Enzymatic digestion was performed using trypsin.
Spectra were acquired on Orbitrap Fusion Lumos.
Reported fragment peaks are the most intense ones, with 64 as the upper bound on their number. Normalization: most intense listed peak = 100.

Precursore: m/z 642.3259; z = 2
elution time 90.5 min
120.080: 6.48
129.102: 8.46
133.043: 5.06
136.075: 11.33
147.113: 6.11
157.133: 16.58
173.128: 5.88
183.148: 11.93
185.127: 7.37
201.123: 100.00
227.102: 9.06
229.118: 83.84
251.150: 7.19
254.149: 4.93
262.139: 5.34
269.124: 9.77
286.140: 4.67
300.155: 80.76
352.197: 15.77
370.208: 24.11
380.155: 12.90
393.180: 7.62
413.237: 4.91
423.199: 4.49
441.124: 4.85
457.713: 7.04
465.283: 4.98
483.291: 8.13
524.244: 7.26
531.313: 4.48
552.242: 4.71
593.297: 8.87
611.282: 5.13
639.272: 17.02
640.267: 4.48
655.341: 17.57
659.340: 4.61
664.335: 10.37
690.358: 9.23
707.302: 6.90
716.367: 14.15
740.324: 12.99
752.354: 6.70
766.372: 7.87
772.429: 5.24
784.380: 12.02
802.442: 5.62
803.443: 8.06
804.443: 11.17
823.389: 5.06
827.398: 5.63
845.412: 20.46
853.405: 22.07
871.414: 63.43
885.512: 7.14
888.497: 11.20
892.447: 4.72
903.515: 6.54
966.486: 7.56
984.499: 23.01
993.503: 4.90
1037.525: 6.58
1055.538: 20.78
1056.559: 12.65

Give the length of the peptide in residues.
The peptide is 12 residues long.

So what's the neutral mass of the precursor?
It is 1282.637 Da, since (m/z − 1.00728) × 2 gives that value.

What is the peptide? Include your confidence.
1. DLALSEGDIHTL (99%)

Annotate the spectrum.
370.208: y3
483.291: y4
655.341: y6
784.380: y7
871.414: y8
984.499: y9
1055.538: y10
229.118: b2
300.155: b3
413.237: b4
352.197: y3-H2O
465.283: y4-H2O
766.372: y7-H2O
853.405: y8-H2O
966.486: y9-H2O
1037.525: y10-H2O
201.123: a2
157.133: internal-LA-CO
185.127: internal-LA
251.150: internal-IH
286.140: internal-GDI
423.199: internal-GDIH

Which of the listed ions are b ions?
b2, b3 and b4.

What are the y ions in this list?
y3, y4, y6, y7, y8, y9 and y10.

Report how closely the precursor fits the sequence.
The calculated value is m/z 642.3275, and the resulting error is -2.5 ppm.

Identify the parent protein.
Integrin alpha-V (ITGAV, P06756), residues 891 to 902.